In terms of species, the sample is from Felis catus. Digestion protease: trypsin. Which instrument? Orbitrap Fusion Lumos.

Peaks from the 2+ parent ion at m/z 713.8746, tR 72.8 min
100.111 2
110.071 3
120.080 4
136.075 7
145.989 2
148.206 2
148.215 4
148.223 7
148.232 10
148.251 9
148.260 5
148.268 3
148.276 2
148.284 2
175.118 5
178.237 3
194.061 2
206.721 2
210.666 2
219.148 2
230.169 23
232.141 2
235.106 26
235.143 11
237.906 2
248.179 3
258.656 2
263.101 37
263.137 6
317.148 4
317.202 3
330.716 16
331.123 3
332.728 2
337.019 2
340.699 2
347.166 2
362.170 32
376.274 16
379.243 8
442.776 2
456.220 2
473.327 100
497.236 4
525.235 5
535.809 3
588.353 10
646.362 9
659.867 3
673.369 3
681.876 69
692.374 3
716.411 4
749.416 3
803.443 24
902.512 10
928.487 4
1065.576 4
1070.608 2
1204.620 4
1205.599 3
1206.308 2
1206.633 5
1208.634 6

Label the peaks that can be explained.
imm F = 120.080, imm Y = 136.075, intact tag = 230.169, a2 = 235.106, internal-VY-CO = 235.143, b2 = 263.101, internal-VY = 263.137, internal-SQD = 331.123, b3 = 362.170, y1 = 376.274, y2 = 473.327, a4 = 497.236, b4 = 525.235, y3 = 588.353, y4 = 716.411, y5 = 803.443, y6 = 902.512, y7 = 1065.576

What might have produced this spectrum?
DFVYVSQDPK(tmt)
Match confidence: 0.99

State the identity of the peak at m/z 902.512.
m/z 902.512 = y6; the last 6 residues (VSQDPK), charge 1+.

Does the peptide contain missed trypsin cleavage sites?
None were missed.